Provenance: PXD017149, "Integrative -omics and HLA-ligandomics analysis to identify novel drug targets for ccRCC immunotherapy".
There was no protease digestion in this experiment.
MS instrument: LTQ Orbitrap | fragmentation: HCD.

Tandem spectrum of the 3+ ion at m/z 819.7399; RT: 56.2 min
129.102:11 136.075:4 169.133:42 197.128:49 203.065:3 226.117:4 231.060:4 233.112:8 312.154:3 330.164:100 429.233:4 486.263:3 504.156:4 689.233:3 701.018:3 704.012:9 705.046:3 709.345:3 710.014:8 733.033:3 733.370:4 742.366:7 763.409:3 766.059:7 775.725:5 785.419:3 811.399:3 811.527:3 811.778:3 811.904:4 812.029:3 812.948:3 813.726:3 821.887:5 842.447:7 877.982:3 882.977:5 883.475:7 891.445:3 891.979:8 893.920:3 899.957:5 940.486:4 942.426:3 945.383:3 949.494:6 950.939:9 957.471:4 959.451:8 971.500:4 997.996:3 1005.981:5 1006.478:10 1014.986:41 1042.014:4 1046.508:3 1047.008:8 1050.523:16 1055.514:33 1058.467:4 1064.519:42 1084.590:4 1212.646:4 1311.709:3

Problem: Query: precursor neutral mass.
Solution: Using (m/z − 1.00728) × 3, the mass is 2456.198 Da.

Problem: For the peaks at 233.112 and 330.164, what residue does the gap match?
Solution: Gap of 97.052 observed, consistent with residue mass 97.053 for proline (P).

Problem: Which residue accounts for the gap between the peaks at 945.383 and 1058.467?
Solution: A gap of 113.084 fits leucine or isoleucine (L/I), residue mass 113.084.

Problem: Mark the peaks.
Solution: 233.11: y2 | 330.16: y3 | 429.23: y4 | 231.06: b2 | 504.16: b5 | 689.23: b7 | 945.38: b9 | 1058.47: b10 | 821.89: b14++ | 893.92: b16++ | 950.94: b17++ | 1014.99: b18++ | 1064.52: b19++ | 312.15: y3-H2O | 942.43: b17-NH3++ | 1005.98: b18-H2O++ | 1006.48: b18-NH3++ | 1055.51: b19-H2O++ | 203.07: a2 | 813.73: precursor-H2O+++ | 169.13: VP-CO internal | 197.13: VP internal

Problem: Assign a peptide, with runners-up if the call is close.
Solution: DDDGTGQKQIWRIEGSNKVPVD (high, 99%)

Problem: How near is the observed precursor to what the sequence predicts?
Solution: Theoretical m/z 819.7383; mass error +1.9 ppm.

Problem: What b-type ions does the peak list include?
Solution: b2, b5, b7, b9, b10, b14, b16, b17, b18 and b19.

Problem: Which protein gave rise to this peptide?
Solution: Gelsolin (GSN, P06396), residues 440 to 461.

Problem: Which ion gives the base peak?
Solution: The ion y3 accounts for m/z 330.164: the last 3 residues (PVD), charge 1+.